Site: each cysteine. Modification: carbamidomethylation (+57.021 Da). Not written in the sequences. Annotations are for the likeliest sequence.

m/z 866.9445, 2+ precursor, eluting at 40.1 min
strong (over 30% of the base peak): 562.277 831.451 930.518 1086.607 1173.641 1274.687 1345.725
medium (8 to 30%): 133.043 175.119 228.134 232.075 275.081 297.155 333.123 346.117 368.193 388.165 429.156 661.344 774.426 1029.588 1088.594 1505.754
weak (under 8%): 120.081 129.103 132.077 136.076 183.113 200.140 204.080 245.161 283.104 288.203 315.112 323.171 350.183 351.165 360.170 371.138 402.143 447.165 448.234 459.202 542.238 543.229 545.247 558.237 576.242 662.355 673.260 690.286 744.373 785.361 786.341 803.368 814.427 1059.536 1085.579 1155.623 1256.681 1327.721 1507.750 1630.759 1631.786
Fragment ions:
y1 +R	175.119
y2 +L	288.203
y3 +C	448.234
y4 +N	562.277
y5 +V	661.344
y6 +L	774.426
y7 +G	831.451
y8 +V	930.518
y9 +V	1029.588
y10 +G	1086.607
y11 +S	1173.641
y12 +T	1274.687
y13 +A	1345.725
y14 +C	1505.754
b2 +IN	228.134
b3 +C	388.165
b4 +A	459.202
b8	803.368
y4-17	545.247
y7-17	814.427
y11-18	1155.623
y12-18	1256.681
y13-18	1327.721
y14-18(2+)	744.373
b3-17	371.138
b5-18	542.238
b8-18	785.361
b8-17	786.341
a2	200.140
a3	360.170
CA-28 internal	204.080
CA internal	232.075
NC internal	275.081
CAT-18 internal	315.112
CAT internal	333.123
NCA internal	346.117
NCAT internal	447.165
C(cam) immonium	133.043
Potential peptides:
* INCATSGVVGLVNCLR	0.99
Modifications: only the fixed ones | Molecular formula: C71H125N23O23S2 | Theoretical neutral mass: 1731.8760 Da | Precursor error: -0.9 ppm | Precursor neutral mass: 1731.874 Da

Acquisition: Source organism: Homo sapiens. Experimental condition: run type: fraction series; strain: Hep3B; material: cells; health: hepatocellular carcinoma; method: Q Exactive, data-dependent LC-MS/MS; fraction: fraction 16. Fragmentation used: HCD.